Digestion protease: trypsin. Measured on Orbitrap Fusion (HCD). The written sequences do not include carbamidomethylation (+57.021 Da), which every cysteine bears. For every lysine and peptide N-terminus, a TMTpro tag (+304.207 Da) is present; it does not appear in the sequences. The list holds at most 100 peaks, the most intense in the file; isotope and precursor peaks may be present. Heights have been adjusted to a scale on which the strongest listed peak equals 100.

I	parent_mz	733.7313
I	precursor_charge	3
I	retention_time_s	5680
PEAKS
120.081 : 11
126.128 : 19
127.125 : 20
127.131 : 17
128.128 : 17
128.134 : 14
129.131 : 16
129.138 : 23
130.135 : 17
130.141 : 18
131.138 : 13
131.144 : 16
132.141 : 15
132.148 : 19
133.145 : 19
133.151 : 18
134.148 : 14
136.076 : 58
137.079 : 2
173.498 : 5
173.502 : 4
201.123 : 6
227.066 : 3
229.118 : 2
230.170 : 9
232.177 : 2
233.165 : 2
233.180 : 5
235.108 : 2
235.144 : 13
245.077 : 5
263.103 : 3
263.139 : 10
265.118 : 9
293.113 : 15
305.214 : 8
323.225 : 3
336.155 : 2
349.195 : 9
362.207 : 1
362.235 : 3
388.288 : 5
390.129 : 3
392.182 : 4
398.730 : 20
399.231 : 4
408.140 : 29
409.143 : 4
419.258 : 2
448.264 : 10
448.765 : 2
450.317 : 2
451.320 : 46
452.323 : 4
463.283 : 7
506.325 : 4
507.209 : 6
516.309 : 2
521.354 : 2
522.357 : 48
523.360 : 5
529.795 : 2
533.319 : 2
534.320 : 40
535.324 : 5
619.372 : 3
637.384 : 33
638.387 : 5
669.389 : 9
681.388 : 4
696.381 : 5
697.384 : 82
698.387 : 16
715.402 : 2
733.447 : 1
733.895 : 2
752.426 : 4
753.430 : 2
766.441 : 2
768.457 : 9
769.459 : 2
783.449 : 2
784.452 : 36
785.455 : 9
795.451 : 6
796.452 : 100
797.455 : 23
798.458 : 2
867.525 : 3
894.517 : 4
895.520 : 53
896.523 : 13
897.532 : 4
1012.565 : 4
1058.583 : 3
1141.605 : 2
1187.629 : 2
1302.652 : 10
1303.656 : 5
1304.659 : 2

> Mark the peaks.
120.081: immonium F
126.128: reporter
127.125: reporter
127.131: reporter
128.128: reporter
128.134: reporter
129.131: reporter
129.138: reporter
130.135: reporter
130.141: reporter
131.138: reporter
131.144: reporter
132.141: reporter
132.148: reporter
133.145: reporter
133.151: reporter
134.148: reporter
136.076: immonium Y
137.079: immonium Y 13C
201.123: internal DI-CO
227.066: internal ED-H2O
229.118: internal DI
235.108: internal AY
235.144: internal YV-CO
245.077: internal ED
263.103: internal FD
263.139: internal YV
265.118: internal YE-CO
293.113: internal YE
305.214: intact tag
336.155: internal TAY
362.207: internal YVV
362.235: b1
390.129: internal YED-H2O
392.182: internal VYE
408.140: internal YED
409.143: internal YED 13C
451.320: y1
452.323: y1 13C
463.283: b2
506.325: a3
507.209: internal VYED
516.309: b3-H2O
522.357: y2
523.360: y2 13C
534.320: b3
535.324: b3 13C
619.372: y3-H2O
637.384: y3
638.387: y3 13C
669.389: a4
697.384: b4
698.387: b4 13C
766.441: y4-H2O
768.457: a5
769.459: a5 13C
784.452: y4
785.455: y4 13C
796.452: b5
797.455: b5 13C
798.458: b5 13C2
867.525: a6
895.520: b6
896.523: b6 13C
897.532: b6 13C2
1012.565: y6
1058.583: b7
1141.605: y7
1187.629: b8
1302.652: b9
1303.656: b9 13C
1304.659: b9 13C2

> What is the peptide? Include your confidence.
  GTAYVVYEDIFDAK (99%)